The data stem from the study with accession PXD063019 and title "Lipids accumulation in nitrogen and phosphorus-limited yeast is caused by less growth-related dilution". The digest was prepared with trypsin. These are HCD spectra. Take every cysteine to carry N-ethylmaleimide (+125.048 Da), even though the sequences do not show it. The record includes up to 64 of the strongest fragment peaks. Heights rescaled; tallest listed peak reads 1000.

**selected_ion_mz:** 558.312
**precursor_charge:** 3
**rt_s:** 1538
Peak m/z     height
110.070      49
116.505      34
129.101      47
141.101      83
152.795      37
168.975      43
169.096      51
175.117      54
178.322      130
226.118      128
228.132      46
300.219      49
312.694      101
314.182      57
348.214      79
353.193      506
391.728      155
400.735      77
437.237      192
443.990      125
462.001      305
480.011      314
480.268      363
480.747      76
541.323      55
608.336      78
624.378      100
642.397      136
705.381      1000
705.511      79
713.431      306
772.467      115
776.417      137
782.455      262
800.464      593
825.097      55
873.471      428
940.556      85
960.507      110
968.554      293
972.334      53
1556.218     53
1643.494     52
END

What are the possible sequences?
{"RIISATASPAPQPHAR": 0.99}

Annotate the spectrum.
mz,ion
110.070,H immonium
141.101,internal PA-CO
169.096,internal PA
175.117,y1
226.118,internal PQ
312.694,b6-H2O 2+
348.214,b7-H2O 2+
353.193,y6 2+
391.728,b8-H2O 2+
400.735,b8 2+
437.237,y8 2+
480.268,y4
608.336,y5
624.378,b6-H2O
642.397,b6
705.381,y6
713.431,b7
772.467,a8
776.417,y7
782.455,b8-H2O
800.464,b8
873.471,y8
940.556,a10
960.507,y9
968.554,b10

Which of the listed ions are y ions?
y1, y4, y5, y6, y7, y8 and y9.

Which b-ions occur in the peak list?
b6, b7, b8 and b10.